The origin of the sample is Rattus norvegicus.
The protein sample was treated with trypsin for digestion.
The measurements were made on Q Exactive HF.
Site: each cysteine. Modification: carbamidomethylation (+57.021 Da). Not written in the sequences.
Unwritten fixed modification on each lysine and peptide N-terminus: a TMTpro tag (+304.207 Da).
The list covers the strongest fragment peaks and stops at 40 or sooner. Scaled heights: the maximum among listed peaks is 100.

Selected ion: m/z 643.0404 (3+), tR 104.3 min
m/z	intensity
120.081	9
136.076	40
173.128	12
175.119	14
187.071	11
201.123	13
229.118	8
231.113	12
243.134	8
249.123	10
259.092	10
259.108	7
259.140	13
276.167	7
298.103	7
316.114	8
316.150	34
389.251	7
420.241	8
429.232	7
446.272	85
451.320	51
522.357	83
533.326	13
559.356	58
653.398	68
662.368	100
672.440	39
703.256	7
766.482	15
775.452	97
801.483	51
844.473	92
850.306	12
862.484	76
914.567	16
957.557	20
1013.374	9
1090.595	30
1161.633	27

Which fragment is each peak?
451.320 = y1 +K, 522.357 = y2 +A, 653.398 = y3 +M, 766.482 = y4 +L, 420.241 = b1 +D, 533.326 = b2 +L, 662.368 = b3 +E, 775.452 = b4 +I, 862.484 = b5 +S, 1090.595 = b7 +ID, 1161.633 = b8 +A, 844.473 = b5-18, 957.557 = b6-18, 173.128 = int IS-28, 187.071 = int DA, 201.123 = int IS, 229.118 = int ID, 243.134 = int LE, 316.150 = int SID, 429.232 = int ISID

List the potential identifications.
DLEISIDALMAK
Reliability: 99%

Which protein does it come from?
Unconventional myosin-VI (Myo6, A0A8I6ACM8), residues 873 to 884 (other genes whose proteins hold it: 1).

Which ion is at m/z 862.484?
m/z 862.484, ion b5, the first 5 residues (DLEIS), charge 1+.

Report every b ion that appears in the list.
b1, b2, b3, b4, b5, b7 and b8.